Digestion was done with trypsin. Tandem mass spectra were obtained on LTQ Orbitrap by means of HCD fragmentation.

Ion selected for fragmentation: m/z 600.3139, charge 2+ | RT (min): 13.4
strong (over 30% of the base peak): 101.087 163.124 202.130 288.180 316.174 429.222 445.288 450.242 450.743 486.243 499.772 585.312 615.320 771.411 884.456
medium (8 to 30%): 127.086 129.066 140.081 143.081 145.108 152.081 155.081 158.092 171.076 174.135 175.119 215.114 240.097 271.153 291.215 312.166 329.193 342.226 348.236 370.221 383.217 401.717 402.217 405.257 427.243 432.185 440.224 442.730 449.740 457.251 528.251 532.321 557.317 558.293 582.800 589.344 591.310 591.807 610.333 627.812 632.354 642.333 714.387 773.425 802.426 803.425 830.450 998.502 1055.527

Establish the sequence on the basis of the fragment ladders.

Precursor (2+) at m/z 600.3139: neutral mass 1198.613 Da.

y ions in order from the C-terminus, measured from water plus a proton (19.018):
y1 175.119: +156.101 = R
y3 329.193: +154.074 = a gap consistent with G + P
y4 457.251: +128.058 = Q
y5 558.293: +101.042 = T
y6 615.320: +57.027 = G
y7 714.387: +99.067 = V
y8 771.411: +57.024 = G
y9 884.456: +113.045 = P(+15.99)
y10 998.502: +114.046 = N
MH+ exceeds the last y ion by 201.12, corresponding to G with the terminal +144.10

The b series goes from the N-terminus, and its starting value is a proton (1.007):
b1 202.130: +201.123 = G with the terminal +144.10
b2 316.174: +114.044 = N
b3 429.222: +113.048 = P(+15.99)
b4 486.243: +57.021 = G
b5 585.312: +99.069 = V
b6 642.333: +57.021 = G

That gives [iTRAQ4plex]-GNP[Oxidation]GVGTQ<154.074>R; these steps do not settle the rest.

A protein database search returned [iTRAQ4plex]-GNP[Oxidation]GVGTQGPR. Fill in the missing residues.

The gap of 154.074 is GP, calculated 154.074.
The whole peptide comes to 1198.618 Da, against 1198.613 measured.

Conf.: probable, 90%
Peak assignments: 615.320 y6, 884.456 y9, 316.174 b2, 486.243 b4, 202.130 b1, 288.180 a2, 585.312 b5, 771.411 y8, 429.222 b3, 591.807 precursor-NH3^2, 174.135 a1, 557.317 a5, 714.387 y7, 591.310 precursor-H2O^2, 329.193 y3, 175.119 y1, 145.108 whole tag, 457.251 y4, 171.076 int P[Oxidation]G, 998.502 y10, 158.092 y1-NH3, 642.333 b6, 442.730 y9^2, 312.166 y3-NH3, 127.086 int GP-CO, 558.293 y5, 143.081 int P[Oxidation]G-CO, 440.224 y4-NH3, 155.081 int GP